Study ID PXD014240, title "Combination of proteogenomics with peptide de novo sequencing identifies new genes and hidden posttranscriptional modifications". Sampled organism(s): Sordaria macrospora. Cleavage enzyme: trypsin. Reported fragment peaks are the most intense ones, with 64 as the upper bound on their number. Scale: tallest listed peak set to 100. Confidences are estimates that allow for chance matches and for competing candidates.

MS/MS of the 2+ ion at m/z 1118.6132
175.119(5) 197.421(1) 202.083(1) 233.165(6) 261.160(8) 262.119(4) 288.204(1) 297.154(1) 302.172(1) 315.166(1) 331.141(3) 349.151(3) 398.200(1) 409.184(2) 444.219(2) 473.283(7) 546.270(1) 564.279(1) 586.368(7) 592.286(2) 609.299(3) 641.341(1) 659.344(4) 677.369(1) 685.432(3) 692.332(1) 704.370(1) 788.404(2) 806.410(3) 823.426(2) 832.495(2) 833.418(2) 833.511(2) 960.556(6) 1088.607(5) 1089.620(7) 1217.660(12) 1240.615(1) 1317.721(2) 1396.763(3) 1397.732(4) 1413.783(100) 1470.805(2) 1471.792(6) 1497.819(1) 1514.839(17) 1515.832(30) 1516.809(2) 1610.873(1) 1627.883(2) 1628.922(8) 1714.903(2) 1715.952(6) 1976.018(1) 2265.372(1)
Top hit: LFFNSLTPVEQQFVINAIR
Conf.: near certain
Precursor mass error: +3.0 ppm
Bonds covered: 13 of 18
Protein match: Catalase (SMACR_06468, A0A8S8ZN54)
Location: 484-502
Neutral mass: 2235.212 Da
Order not shown by the fragments: L1-F2, F3-S5, P8-V9, N16-A17
Matched peaks:
y1	175.12
internal-NS	202.08
a2	233.17
b2	261.16
internal-FN	262.12
y2	288.20
internal-NSL-18	297.15
internal-SLT	302.17
internal-NSL	315.17
internal-FNS-18	331.14
internal-FNS	349.15
internal-FFN	409.18
y4	473.28
y5	586.37
b5-17	592.29
b5	609.30
y6	685.43
b6-18	704.37
b7-17	806.41
b7	823.43
y7	832.50
y8	960.56
y9	1088.61
y9+i	1089.62
y10	1217.66
y12-17	1396.76
y12	1413.78
y13-17	1497.82
y13	1514.84
y13+i	1515.83
y14-17	1610.87